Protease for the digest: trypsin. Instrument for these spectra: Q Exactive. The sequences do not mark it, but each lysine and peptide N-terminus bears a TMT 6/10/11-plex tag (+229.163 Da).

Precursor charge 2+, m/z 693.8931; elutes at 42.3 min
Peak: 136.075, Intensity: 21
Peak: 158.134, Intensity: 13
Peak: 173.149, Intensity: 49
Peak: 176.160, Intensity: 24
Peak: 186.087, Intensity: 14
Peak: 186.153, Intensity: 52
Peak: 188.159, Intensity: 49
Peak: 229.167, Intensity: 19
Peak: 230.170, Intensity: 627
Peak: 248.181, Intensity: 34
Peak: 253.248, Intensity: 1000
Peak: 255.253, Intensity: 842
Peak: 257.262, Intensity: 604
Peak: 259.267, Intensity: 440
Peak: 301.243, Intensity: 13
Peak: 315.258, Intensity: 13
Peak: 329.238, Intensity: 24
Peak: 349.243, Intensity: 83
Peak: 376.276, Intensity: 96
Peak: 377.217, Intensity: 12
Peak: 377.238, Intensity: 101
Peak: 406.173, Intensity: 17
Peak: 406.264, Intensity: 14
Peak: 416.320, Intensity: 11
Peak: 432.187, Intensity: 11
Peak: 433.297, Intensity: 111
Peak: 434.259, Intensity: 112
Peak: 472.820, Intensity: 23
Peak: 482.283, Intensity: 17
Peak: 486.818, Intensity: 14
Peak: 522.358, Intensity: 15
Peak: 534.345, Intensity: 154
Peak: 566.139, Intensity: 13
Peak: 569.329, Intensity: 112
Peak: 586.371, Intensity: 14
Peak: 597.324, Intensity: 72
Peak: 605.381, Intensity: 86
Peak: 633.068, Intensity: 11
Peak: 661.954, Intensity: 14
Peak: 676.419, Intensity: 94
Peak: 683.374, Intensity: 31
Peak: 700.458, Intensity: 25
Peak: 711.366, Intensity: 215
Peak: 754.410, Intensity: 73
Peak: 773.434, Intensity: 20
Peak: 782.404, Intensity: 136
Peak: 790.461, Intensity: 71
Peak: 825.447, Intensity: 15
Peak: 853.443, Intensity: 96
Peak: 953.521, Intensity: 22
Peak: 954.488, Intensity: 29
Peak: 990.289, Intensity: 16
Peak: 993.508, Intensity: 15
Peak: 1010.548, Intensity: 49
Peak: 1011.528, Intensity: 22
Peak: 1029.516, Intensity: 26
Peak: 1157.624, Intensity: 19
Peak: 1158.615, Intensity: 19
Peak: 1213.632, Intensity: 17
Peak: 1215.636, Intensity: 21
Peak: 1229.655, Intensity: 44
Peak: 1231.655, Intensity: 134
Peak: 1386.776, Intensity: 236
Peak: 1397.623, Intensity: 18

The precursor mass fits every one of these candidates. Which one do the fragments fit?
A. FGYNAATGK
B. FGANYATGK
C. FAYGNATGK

A
Looking at matched b and y ions, we get 15 for A, 12 for B and 10 for C.

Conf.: 0.99
Identified fragments: [(136.075, "imm. Y"), (230.170, "tag ion"), (349.243, "a1"), (376.276, "y1"), (377.238, "b1"), (406.173, "internal GYNA"), (406.264, "a2"), (433.297, "y2"), (434.259, "b2"), (534.345, "y3"), (569.329, "a3"), (597.324, "b3"), (605.381, "y4"), (676.419, "y5"), (683.374, "a4"), (711.366, "b4"), (754.410, "a5"), (773.434, "y6-NH3"), (782.404, "b5"), (790.461, "y6"), (825.447, "a6"), (853.443, "b6"), (953.521, "y7"), (954.488, "b7"), (993.508, "b8-H2O"), (1010.548, "y8"), (1386.776, "prec")]